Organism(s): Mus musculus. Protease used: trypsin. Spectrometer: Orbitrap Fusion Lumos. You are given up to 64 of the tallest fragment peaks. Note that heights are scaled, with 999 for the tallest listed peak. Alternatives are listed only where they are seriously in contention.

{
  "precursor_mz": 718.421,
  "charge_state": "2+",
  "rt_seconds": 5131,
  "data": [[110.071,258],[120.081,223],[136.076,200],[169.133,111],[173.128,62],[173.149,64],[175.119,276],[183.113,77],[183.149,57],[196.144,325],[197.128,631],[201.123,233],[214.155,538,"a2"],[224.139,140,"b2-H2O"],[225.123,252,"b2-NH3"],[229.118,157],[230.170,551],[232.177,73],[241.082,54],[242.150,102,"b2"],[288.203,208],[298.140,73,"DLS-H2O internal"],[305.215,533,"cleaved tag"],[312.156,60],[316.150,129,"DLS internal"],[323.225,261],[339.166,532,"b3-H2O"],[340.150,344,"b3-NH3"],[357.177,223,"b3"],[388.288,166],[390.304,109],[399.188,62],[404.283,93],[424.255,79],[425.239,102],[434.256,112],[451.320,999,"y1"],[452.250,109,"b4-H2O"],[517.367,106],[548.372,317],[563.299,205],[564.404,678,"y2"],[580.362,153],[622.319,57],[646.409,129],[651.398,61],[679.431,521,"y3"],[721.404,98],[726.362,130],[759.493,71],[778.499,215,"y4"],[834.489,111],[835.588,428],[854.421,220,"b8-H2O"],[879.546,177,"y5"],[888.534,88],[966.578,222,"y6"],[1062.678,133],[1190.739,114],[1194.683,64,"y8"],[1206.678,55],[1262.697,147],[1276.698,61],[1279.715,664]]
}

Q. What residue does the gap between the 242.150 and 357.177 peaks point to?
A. Measured gap 115.027 versus residue mass 115.027: a match to aspartate (D).

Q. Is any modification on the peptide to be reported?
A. Yes, as follows: a TMTpro tag on K10.

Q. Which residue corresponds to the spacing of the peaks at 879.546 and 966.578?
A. The gap equals 87.032 and corresponds to serine (S), which has a residue mass of 87.032.

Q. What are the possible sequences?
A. {"QIDLSTVDLK[TMTpro]": "very high"}

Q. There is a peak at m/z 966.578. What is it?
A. The identity of the m/z 966.578 peak is y6: the last 6 residues (STVDLK), charge 1+.

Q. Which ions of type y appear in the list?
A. y1, y2, y3, y4, y5, y6 and y8.

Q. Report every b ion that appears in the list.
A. b2 and b3.

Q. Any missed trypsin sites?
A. Count: 0.